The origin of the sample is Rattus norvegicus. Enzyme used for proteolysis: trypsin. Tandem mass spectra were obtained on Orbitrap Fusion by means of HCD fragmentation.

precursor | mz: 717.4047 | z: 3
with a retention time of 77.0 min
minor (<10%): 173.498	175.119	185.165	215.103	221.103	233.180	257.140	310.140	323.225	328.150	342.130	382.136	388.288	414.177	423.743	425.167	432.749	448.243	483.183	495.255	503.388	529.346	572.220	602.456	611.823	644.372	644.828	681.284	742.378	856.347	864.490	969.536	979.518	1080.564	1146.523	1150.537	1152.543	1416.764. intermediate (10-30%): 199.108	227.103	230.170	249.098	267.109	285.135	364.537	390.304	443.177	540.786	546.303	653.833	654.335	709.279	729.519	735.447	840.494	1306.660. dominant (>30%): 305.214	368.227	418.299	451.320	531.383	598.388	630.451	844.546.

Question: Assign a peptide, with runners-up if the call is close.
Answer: [+304.2071]-LLVVDPETDEHFK[+304.2071], firm, 99%

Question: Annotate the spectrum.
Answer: PE-28 internal = 199.108, VD internal = 215.103, PE internal = 227.103, EH-18 internal = 249.098, HF-28 internal = 257.140, EH internal = 267.109, HF internal = 285.135, intact tag = 305.214, PET-18 internal = 310.140, PET internal = 328.150, DPE internal = 342.130, y3(2+) = 368.227, DEH internal = 382.136, a1 = 390.304, EHF internal = 414.177, b1 = 418.299, y4-18(2+) = 423.743, y4(2+) = 432.749, DPET internal = 443.177, y1 = 451.320, TDEH internal = 483.183, a2 = 503.388, b2 = 531.383, y6(2+) = 540.786, PETDE internal = 572.220, y2 = 598.388, a3 = 602.456, b3 = 630.451, y8-18(2+) = 644.828, y8(2+) = 653.833, y8(2+) isotope = 654.335, PETDEH internal = 709.279, b4 = 729.519, y3 = 735.447, b5 = 844.546, y4 = 864.490, y5 = 979.518, y6 = 1080.564, y8 = 1306.660

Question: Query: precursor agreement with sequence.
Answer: Taking 717.4045 as the calculated m/z, the error equals +0.3 ppm.

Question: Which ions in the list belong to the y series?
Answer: y1, y2, y3, y4, y5, y6 and y8.